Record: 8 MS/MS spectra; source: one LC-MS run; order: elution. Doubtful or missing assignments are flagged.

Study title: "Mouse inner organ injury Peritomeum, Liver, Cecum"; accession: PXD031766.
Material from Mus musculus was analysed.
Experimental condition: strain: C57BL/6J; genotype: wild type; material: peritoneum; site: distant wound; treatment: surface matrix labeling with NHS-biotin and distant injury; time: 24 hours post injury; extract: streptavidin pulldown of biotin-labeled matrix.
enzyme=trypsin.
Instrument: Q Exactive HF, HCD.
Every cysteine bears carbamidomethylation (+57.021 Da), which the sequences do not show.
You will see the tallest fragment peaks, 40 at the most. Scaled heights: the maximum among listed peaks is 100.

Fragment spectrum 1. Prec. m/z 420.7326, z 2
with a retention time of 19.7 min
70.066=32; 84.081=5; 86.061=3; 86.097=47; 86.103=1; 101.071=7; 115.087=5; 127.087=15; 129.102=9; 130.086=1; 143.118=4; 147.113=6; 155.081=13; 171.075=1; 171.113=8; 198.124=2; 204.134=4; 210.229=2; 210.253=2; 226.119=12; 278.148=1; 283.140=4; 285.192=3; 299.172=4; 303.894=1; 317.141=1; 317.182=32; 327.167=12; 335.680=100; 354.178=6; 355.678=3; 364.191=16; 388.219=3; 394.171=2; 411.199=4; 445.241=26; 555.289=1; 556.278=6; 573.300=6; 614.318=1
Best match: LGPQGAP[Oxidation]GK
Estimated confidence: weak
Other candidates: IGPQGAP[Oxidation]GK - weak
These differ only by I and L, which have the same mass.
Measured neutral mass: 839.451 Da
Ion assignments (best match): P immonium (70.07), K-NH3 immonium (84.08), L/I immonium (86.10), Q immonium (101.07), int(GP-CO) (127.09), y1-H2O (129.10), y1-NH3 (130.09), a2 (143.12), y1 (147.11), int(GP) (155.08), int(P[Oxidation]G) (171.08), b2 (171.11), int(PQ-CO) (198.12), y2 (204.13), int(PQ) (226.12), int(GPQ) (283.14), y3-H2O (299.17), y3 (317.18), y7-NH3++ (327.17), y7++ (335.68), int(PQGA) (354.18), y8-NH3++ (355.68), y8++ (364.19), y4 (388.22), y5 (445.24), y6-NH3 (556.28), y6 (573.30)

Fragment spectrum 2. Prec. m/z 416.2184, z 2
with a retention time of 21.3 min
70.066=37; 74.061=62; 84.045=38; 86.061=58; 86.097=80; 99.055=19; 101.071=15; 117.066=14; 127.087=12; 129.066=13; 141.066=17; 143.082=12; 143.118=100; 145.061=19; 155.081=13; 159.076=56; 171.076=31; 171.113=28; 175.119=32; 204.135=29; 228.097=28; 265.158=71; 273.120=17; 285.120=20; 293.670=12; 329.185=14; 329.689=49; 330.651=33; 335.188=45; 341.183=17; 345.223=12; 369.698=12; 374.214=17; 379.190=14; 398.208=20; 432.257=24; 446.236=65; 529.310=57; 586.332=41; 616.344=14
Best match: GSTGP[Oxidation]AGIR
Estimated confidence: weak
Measured neutral mass: 830.422 Da
Ion assignments: P immonium (70.07), T immonium (74.06), L/I immonium (86.10), a2 (117.07), b2 (145.06), y1 (175.12), b3-H2O (228.10), y5++ (265.16), b4-H2O (285.12), y6++ (293.67), y7-H2O++ (335.19), y3 (345.22), y5 (529.31), y6 (586.33)

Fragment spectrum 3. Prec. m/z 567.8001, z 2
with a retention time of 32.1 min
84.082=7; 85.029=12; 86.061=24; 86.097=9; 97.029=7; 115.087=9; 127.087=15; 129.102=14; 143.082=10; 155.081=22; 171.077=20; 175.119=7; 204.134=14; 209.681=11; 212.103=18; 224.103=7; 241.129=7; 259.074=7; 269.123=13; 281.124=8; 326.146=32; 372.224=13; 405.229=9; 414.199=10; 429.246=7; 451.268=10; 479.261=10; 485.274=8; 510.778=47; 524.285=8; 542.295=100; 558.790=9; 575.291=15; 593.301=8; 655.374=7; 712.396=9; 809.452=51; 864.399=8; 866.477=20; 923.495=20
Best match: GGPGGPGLP[Oxidation]GPAGK
Estimated confidence: moderate
Measured neutral mass: 1133.586 Da
Ion assignments: K-NH3 immonium (84.08), L/I immonium (86.10), int(GP-CO) (127.09), y1-H2O (129.10), int(P[Oxidation]G-CO) (143.08), int(GP) (155.08), int(P[Oxidation]G) (171.08), y2 (204.13), b3 (212.10), a4 (241.13), b4 (269.12), b5 (326.15), y4 (372.22), y9++ (405.23), y5 (429.25), int(PGGPGL) (479.26), y12++ (510.78), y6 (542.30), prec-H2O++ (558.79), b8-H2O (575.29), b8 (593.30), y7 (655.37), y8 (712.40), y9 (809.45), y10 (866.48), y11 (923.50)

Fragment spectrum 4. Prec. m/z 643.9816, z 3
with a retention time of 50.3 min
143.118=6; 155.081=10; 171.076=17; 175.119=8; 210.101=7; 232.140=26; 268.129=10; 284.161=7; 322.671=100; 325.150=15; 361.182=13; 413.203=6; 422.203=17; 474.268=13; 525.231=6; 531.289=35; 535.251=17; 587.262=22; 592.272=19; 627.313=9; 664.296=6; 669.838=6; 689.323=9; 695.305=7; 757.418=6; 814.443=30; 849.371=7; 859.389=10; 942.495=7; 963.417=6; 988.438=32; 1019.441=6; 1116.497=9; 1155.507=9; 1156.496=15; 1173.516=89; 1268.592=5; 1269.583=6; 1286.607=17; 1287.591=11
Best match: GPP[Oxidation]GPP[Oxidation]GPP[Oxidation]GEQGLP[Oxidation]GIEGR
Estimated confidence: moderate
Other candidates: GP[Oxidation]PGPP[Oxidation]GPP[Oxidation]GEQGLP[Oxidation]GIEGR - very weak
These differ only in where the modification sits.
Measured neutral mass: 1928.923 Da
Ion assignments (best match): b2 (155.08), int(P[Oxidation]G) (171.08), y1 (175.12), y2 (232.14), b3 (268.13), int(GLP[Oxidation]) (284.16), y6++ (322.67), b4 (325.15), y3 (361.18), int(P[Oxidation]GIE) (413.20), b5 (422.20), y4 (474.27), int(PP[Oxidation]GEQ) (525.23), y5 (531.29), b6 (535.25), b7 (592.27), y6-NH3 (627.31), y13++ (669.84), b8 (689.32), y7 (757.42), y8 (814.44), b10 (859.39), y9 (942.50), b11 (988.44), b12 (1116.50), b13-H2O (1155.51), b13-NH3 (1156.50), b13 (1173.52), b14-H2O (1268.59), b14-NH3 (1269.58), b14 (1286.61)

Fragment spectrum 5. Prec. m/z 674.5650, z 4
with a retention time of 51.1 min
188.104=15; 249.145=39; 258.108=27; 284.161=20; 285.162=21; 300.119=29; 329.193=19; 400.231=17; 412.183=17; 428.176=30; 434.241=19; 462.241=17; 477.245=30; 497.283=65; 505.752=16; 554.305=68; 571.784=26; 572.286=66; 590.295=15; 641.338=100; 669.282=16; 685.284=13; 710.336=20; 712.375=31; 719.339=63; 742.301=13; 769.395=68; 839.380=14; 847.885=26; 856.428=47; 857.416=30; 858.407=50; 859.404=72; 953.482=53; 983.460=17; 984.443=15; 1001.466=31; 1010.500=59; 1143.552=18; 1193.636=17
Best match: GFSGLQGPP[Oxidation]GSP[Oxidation]GSP[Oxidation]GEQGPSGASGPAGPR
Estimated confidence: moderate
Measured neutral mass: 2694.231 Da
Ion assignments: y5++ (249.15), int(EQ) (258.11), int(P[Oxidation]GE) (300.12), y3 (329.19), y4 (400.23), int(EQGP) (412.18), int(P[Oxidation]GEQ) (428.18), y11++ (477.25), y5 (497.28), y12++ (505.75), y6 (554.31), b6-H2O (572.29), b6 (590.30), y7 (641.34), y16-H2O++ (710.34), y8 (712.38), y16++ (719.34), y9 (769.40), y19-NH3++ (839.38), y19++ (847.89), y10 (856.43), b9 (857.42), y11 (953.48), b11-H2O (983.46), b11-NH3 (984.44), b11 (1001.47), y12 (1010.50)

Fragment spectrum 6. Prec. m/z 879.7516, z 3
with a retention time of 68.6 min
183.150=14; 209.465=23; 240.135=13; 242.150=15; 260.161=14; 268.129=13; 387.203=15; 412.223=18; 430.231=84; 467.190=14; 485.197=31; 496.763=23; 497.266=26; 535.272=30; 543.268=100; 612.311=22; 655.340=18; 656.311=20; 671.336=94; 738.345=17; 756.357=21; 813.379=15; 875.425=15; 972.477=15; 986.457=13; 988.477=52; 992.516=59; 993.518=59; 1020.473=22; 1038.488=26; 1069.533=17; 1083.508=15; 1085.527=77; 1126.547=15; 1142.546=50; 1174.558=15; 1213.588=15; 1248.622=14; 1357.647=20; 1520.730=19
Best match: no confident match
Measured neutral mass: 2636.233 Da

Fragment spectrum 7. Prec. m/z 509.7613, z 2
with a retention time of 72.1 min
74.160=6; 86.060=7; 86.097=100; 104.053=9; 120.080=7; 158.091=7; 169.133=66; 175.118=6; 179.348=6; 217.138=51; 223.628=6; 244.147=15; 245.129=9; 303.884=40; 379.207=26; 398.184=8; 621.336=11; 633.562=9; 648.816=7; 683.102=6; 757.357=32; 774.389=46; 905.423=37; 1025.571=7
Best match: LMH[Oxidation]LEFGR
Estimated confidence: strong
Modified residues: oxidation on H3
Chemical formula: C45H71N13O12S
Backbone bonds with an ion: 5 of 7
Measured neutral mass: 1017.508 Da
Order not shown by the fragments: L4-E5, F6-G7
Ion assignments: L/I immonium (86.10), M immonium (104.05), F immonium (120.08), y1-NH3 (158.09), y1 (175.12), a2 (217.14), b2 (245.13), y3 (379.21), b3 (398.18), y5 (621.34), y6-NH3 (757.36), y6 (774.39), y7 (905.42)

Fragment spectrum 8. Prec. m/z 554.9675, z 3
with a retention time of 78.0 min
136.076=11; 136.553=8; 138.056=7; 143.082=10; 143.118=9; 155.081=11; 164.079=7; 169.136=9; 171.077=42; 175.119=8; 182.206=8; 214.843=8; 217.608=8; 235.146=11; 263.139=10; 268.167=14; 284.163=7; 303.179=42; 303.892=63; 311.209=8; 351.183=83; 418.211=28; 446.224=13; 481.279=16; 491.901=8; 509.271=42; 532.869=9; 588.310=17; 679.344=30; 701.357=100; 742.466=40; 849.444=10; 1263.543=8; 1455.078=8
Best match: GLP[Oxidation]GPAGLP[Oxidation]GIP[Oxidation]GIDGAR
Estimated confidence: very weak
Measured neutral mass: 1661.881 Da
Ion assignments: int(P[Oxidation]G-CO) (143.08), a2 (143.12), int(GP) (155.08), int(P[Oxidation]G) (171.08), y1 (175.12), b3 (284.16), y3 (303.18), y7++ (351.18), y4 (418.21), a6 (481.28), b6 (509.27), y6 (588.31), y7 (701.36), b10 (849.44)